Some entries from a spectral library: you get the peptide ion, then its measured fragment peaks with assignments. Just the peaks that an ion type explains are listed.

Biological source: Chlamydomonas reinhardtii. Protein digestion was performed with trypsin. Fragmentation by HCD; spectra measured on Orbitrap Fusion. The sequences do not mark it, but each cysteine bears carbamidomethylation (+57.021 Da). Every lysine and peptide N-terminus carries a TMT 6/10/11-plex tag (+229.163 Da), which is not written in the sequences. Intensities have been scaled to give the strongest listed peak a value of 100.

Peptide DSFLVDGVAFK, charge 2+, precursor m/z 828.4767
230.1706 52 whole tag
345.1982 25 b1
376.2761 61 y1
432.2301 18 b2
523.3442 28 y2
551.3046 14 a3
579.2988 46 b3
594.3830 40 y3
664.3891 13 a4
692.3818 59 b4
750.4739 90 y5
791.4514 36 b5
819.4753 33 precursor-H2O 2+
865.5027 49 y6
906.4796 100 b6
963.5021 24 b7
964.5637 38 y7
1034.5751 8 a8
1062.5663 31 b8
1077.6476 34 y8
1133.6010 26 b9
1224.7153 7 y9
1280.6700 12 b10
1311.7421 15 y10
Match confidence: very strong